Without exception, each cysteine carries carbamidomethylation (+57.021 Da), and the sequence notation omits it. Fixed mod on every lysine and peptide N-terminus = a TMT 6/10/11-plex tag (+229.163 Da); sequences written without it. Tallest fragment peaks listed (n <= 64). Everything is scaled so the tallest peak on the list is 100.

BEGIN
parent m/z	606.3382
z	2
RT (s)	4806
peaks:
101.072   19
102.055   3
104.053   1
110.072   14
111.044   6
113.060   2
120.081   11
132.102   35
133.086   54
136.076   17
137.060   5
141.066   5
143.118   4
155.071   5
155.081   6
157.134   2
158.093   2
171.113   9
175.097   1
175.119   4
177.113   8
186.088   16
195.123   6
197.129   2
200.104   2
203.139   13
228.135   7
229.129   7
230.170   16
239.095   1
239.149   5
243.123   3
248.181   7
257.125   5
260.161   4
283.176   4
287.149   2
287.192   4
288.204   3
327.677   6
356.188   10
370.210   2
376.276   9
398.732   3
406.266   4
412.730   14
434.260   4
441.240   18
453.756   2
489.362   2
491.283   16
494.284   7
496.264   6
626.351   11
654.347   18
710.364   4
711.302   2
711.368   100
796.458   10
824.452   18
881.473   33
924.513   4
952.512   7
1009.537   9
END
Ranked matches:
- GFGYGLGAGAL	very high, 99%
Mods: only the fixed ones | Formula: C54[13C]4H87N12[15N]O15 | Mass error: +5.7 ppm | Intensity explained: 59% | Cleavages seen: 10 of 10 | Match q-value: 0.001 | From protein: Cysteine and glycine-rich protein 1 (CSRP1, I3K300) | Taxon: Oreochromis niloticus
Fragment annotation: 711.368: b5, 132.102: y1, 881.473: b7, 824.452: b6, 654.347: b4, 136.076: immonium Y, 230.170: cleaved tag, 491.283: b3, 186.088: int(GAG), 203.139: y2, 120.081: immonium F, 626.351: a4, 796.458: a6, 171.113: int(GL), 1009.537: b9, 228.135: int(GLG), 952.512: b8, 257.125: int(GAGA), 287.192: b1, 434.260: b2, 143.118: int(GL-CO), 924.513: a8, 260.161: y3, 406.266: a2, 200.104: int(AGA)

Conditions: Sample from Oreochromis niloticus niloticus. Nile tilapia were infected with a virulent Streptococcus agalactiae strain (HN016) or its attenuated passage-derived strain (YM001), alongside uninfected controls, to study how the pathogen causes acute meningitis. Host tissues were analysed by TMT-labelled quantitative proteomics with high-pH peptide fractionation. Experimental condition: fraction: 5. The sample was digested using trypsin. Instrument: Q Exactive, HCD.